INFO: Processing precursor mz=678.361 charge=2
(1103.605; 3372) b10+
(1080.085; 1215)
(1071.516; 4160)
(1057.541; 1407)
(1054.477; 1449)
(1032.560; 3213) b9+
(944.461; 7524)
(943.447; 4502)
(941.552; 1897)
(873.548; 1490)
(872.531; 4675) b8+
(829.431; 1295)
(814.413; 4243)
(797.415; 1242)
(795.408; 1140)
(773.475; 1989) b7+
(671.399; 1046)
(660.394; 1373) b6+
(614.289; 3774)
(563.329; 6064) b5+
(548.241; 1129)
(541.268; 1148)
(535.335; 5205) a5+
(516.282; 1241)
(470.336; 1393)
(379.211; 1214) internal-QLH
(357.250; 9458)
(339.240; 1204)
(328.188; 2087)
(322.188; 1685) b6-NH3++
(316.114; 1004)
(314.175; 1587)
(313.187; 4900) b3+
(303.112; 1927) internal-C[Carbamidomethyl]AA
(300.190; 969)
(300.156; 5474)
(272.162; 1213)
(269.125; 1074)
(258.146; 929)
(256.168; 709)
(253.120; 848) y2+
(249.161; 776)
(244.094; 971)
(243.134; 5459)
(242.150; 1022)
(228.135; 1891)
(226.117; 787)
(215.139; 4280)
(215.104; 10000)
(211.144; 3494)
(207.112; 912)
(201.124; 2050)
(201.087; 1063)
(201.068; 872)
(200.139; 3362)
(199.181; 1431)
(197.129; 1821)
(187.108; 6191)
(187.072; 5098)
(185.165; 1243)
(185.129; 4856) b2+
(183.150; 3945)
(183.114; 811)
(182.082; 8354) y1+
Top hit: AIQLHPLVC[Carbamidomethyl]AAY (99%)
Formula: C62H98N16O16S
Share of listed intensity explained: 29%
Specificity: one end was not made by the enzyme
Residues whose order the peaks leave open: A1-I2, L4-H5

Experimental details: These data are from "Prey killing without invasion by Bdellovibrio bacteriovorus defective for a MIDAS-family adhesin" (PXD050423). The proteins were cleaved with trypsin. Acquisition details: instrument Q Exactive, fragmentation HCD.